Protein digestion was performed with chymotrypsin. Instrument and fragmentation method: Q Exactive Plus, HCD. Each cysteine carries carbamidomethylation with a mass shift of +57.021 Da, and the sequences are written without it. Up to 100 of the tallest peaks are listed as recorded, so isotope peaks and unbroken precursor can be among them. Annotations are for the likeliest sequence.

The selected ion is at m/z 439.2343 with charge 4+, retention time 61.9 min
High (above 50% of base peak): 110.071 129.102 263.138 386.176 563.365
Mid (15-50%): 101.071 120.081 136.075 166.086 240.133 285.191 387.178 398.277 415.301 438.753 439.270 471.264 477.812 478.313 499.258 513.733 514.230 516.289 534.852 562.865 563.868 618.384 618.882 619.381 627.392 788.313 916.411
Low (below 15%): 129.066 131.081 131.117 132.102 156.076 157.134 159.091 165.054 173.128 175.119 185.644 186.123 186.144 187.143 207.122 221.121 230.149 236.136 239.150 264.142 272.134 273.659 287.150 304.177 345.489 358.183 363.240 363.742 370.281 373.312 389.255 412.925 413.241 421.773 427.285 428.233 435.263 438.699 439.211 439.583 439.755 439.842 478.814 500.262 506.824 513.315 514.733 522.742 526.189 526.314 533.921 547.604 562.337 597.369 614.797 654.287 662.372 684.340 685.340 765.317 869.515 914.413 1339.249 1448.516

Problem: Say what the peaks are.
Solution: 166.086 -> y1; 263.138 -> y2; 788.313 -> y7; 916.411 -> y8; 522.742 -> y9++; 614.797 -> y11++; 186.123 -> b2; 285.191 -> b3; 398.277 -> b4; 597.369 -> b6; 513.733 -> y9-H2O++; 514.230 -> y9-NH3++; 370.281 -> a4; 101.071 -> immonium Q; 110.071 -> immonium H; 120.081 -> immonium F; 264.142 -> y2 M+1; 514.733 -> y9-NH3++ M+1

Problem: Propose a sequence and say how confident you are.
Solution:
- KGVIQAIQKSDEGHPF (0.99)